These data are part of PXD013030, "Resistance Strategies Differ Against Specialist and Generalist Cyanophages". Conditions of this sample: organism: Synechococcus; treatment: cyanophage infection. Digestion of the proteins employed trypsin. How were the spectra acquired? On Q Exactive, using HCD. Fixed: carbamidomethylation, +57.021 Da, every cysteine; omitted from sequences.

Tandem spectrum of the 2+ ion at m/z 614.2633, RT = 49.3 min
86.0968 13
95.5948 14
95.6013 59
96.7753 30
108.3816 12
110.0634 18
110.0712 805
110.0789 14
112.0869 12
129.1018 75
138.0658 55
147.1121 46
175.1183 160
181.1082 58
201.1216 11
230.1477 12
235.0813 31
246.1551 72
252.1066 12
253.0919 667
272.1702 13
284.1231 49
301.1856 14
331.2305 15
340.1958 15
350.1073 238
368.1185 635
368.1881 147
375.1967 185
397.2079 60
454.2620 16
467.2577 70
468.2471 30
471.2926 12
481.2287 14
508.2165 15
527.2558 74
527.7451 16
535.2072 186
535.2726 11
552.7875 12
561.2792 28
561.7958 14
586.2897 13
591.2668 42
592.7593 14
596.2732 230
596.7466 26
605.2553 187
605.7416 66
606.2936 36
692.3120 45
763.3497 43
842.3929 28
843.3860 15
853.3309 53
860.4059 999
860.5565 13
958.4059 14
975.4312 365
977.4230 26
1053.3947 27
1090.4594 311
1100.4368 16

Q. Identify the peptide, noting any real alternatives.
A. HDDPATTDAER
Certainty: 99%

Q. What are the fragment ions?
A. 110.0712 (imm(H)); 112.0869 (imm(R-NH3)); 175.1183 (y1); 235.0813 (b2-H2O); 253.0919 (b2); 284.1231 (int DPA); 350.1073 (b3-H2O); 368.1185 (b3); 375.1967 (y3); 591.2668 (y5); 605.2553 (precursor-H2O(2+)); 692.3120 (y6); 763.3497 (y7); 842.3929 (y8-H2O); 843.3860 (y8-NH3); 853.3309 (b8); 860.4059 (y8); 958.4059 (y9-NH3); 975.4312 (y9); 1090.4594 (y10)

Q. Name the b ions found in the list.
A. b2, b3 and b8.

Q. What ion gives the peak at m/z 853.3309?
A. The peak at m/z 853.3309 belongs to b8, i.e. the first 8 residues (HDDPATTD), charge 1+.